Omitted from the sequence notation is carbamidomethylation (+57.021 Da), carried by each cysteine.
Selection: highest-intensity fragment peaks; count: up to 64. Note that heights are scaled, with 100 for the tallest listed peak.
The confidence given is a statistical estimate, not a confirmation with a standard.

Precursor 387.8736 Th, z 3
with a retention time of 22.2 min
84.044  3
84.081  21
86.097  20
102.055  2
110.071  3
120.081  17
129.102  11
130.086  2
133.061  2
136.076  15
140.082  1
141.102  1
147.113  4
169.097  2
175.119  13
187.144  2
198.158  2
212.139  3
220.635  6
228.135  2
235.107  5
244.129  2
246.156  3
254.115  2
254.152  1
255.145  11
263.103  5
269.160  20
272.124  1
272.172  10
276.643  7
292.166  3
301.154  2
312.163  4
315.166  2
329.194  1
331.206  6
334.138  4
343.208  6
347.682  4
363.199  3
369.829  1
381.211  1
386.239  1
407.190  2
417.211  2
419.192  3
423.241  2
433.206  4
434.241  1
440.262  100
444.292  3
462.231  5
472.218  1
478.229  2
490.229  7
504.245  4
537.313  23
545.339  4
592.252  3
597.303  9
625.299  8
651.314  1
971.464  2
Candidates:
- YKDFAPPAPR (98%)
Mass error: +1.0 ppm | Intensity explained: 68% | Bond coverage: 7 of 9 | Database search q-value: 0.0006 | Taxon: Sordaria macrospora | Peptide ends: one end was not made by the enzyme
Peaks accounted for:
84.044  3 (unknown)
84.081  21 (imm. K-NH3)
86.097  20 (unknown)
102.055  2 (unknown)
110.071  3 (unknown)
120.081  17 (imm. F)
129.102  11 (unknown)
130.086  2 (unknown)
133.061  2 (unknown)
136.076  15 (imm. Y)
140.082  1 (unknown)
141.102  1 (int. AP-CO)
147.113  4 (unknown)
169.097  2 (int. AP)
175.119  13 (y1)
187.144  2 (unknown)
198.158  2 (unknown)
212.139  3 (unknown)
220.635  6 (y4++)
228.135  2 (unknown)
235.107  5 (int. DF-CO)
244.129  2 (int. KD)
246.156  3 (unknown)
254.115  2 (unknown)
254.152  1 (unknown)
255.145  11 (y2-NH3)
263.103  5 (int. DF)
269.160  20 (y5++)
272.124  1 (unknown)
272.172  10 (y2)
276.643  7 (unknown)
292.166  3 (b2)
301.154  2 (unknown)
312.163  4 (unknown)
315.166  2 (unknown)
329.194  1 (unknown)
331.206  6 (unknown)
334.138  4 (int. DFA)
343.208  6 (y3)
347.682  4 (unknown)
363.199  3 (unknown)
369.829  1 (unknown)
381.211  1 (unknown)
386.239  1 (unknown)
407.190  2 (b3)
417.211  2 (unknown)
419.192  3 (unknown)
423.241  2 (unknown)
433.206  4 (unknown)
434.241  1 (unknown)
440.262  100 (y4)
444.292  3 (unknown)
462.231  5 (int. KDFA)
472.218  1 (unknown)
478.229  2 (unknown)
490.229  7 (unknown)
504.245  4 (unknown)
537.313  23 (y5)
545.339  4 (unknown)
592.252  3 (unknown)
597.303  9 (a5)
625.299  8 (b5)
651.314  1 (unknown)
971.464  2 (unknown)

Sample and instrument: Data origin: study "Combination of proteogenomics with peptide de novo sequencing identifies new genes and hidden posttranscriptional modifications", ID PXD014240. The sample was sourced from Sordaria macrospora. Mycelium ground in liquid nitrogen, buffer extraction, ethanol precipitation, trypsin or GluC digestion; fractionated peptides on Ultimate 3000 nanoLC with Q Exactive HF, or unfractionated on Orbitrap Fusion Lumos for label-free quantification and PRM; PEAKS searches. Conditions of this sample: strain: R19027 (wild type); genotype: wild type; genome: PRJNA391581; material: mycelium; time: 7 days; medium: BMM liquid medium; method: trypsin digestion, pH 8. The proteins underwent trypsin digestion.